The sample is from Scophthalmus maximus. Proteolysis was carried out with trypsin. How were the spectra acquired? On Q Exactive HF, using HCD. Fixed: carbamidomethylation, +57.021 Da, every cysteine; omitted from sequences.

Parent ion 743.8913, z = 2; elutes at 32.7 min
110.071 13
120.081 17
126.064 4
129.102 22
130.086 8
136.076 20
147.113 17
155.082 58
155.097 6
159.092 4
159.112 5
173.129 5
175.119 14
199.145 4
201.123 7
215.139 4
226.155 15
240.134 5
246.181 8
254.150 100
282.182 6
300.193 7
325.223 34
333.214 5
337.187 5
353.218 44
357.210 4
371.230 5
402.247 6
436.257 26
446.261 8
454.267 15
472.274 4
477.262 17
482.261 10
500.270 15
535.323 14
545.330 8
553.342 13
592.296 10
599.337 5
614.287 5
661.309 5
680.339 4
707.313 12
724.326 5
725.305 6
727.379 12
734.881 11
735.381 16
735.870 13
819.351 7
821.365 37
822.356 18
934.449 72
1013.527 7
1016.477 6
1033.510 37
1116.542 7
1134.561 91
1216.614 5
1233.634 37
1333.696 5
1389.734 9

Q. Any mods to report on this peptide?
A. No.

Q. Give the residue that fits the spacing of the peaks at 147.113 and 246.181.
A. The two peaks differ by 99.068; this matches valine (V), residue mass 99.068.

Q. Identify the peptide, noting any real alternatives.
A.
#1 PGVVTVLNDDGSSVK (99%)

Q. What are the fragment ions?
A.
129.102 → y1-18
130.086 → y1-17
147.113 → y1
155.082 → b2
173.129 → VT-28 internal
199.145 → VV internal
201.123 → VT internal
226.155 → a3
246.181 → y2
254.150 → b3
282.182 → VVT-18 internal
300.193 → VVT internal
325.223 → a4
333.214 → y3
353.218 → b4
436.257 → b5-18
454.267 → b5
477.262 → y5
535.323 → b6-18
592.296 → y6
734.881 → precursor-18^2+
735.381 → precursor-17^2+
821.365 → y8
934.449 → y9
1033.510 → y10
1134.561 → y11
1216.614 → y12-17
1233.634 → y12
1389.734 → y14

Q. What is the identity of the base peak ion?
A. m/z: 254.150 | Ion: b3 | Description: the first 3 residues (PGV), charge 1+

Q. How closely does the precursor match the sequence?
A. The m/z calculates to 743.8910, so the error is +0.4 ppm.

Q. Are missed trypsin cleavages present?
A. Count: 0.

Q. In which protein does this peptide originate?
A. ATP synthase F(1) complex subunit delta, mitochondrial (atp5f1d, A0A8D3AKI0), residues 78 to 92; it is shared, with other genes numbering 2.